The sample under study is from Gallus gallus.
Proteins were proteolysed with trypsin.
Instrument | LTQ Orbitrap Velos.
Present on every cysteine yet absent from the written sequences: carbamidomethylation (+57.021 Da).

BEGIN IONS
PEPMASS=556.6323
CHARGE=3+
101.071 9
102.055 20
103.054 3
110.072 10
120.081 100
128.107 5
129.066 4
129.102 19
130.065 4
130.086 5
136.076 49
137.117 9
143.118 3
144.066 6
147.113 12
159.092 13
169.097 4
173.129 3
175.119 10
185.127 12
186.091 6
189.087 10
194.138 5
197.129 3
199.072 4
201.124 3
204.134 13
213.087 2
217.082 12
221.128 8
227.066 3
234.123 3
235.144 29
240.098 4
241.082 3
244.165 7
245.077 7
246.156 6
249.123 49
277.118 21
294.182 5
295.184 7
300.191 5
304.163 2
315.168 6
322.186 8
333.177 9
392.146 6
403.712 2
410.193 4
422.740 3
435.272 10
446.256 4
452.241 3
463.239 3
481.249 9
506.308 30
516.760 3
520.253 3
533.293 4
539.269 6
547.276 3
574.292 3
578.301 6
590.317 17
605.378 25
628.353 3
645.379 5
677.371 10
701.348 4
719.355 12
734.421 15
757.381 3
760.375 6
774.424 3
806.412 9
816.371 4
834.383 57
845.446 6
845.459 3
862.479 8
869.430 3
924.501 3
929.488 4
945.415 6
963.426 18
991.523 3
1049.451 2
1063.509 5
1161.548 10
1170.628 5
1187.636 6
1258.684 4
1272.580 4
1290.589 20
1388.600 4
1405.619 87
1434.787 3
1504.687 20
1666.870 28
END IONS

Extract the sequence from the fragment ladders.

Precursor (3+) at m/z 556.6323: neutral mass 1666.875 Da.

y ladder from the C-terminus, baseline water + proton = 19.018:
y1 185.127: +166.109 = R(+10.01)
y2 322.186: +137.059 = H
y3 435.272: +113.086 = L/I
y4 506.308: +71.036 = A
y5 605.378: +99.070 = V
y6 734.421: +129.043 = E
y7 862.479: +128.058 = Q
y8 991.523: +129.044 = E
y10 1187.636: +196.113 = a gap (could be P + V, in either order)
y11 1258.684: +71.048 = A
Step from the final y ion to the whole peptide (MH+): 409.20 = a stretch of undetermined residues

From a start of one proton (1.007), the b ions read from the N-terminal end:
b2 217.082: +216.075 = a gap (could be D + T, or E + S, in either order)
b? 481.249: +264.167 = a stretch of undetermined residues
b? 578.301: +97.052 = P
b? 677.371: +99.070 = V
b? 806.412: +129.041 = E
b? 1063.509: +257.097 = a gap (could be A + W, or C(+57.02) + P, or E + Q, in either order)

Across the two ladders, b 217.082 to the complement of y 1258.684: 193.12 = a stretch of undetermined residues

That gives [gap 216.075][gap 193.12]APVEQEVALHR[+10.0083]; these steps do not settle the rest. L = Leu or Ile.

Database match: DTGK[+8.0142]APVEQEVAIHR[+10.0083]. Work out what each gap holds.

DT weighs 216.075, for the gap of 216.075.
GK[+8.0142] weighs 193.131, for the gap of 193.12.
Total: 1666.876 Da calculated, 1666.875 Da from the precursor.

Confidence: almost certain
What each peak is: Imm-Q (101.071) | Imm-E (102.055) | Imm-H (110.072) | y1 (185.127) | a2 (189.087) | b2-H2O (199.072) | b2 (217.082) | int. TGK[+8.0142] (295.184) | y2 (322.186) | b8++ (403.712) | y7-H2O++ (422.740) | y3 (435.272) | b5-H2O (463.239) | b5 (481.249) | y4 (506.308) | b6 (578.301) | y5 (605.378) | b7 (677.371) | y6 (734.421) | b8 (806.412) | y7-NH3 (845.446) | y7 (862.479) | y8 (991.523) | b10 (1063.509) | y10-NH3 (1170.628) | y10 (1187.636) | y11 (1258.684) | y13-NH3 (1434.787)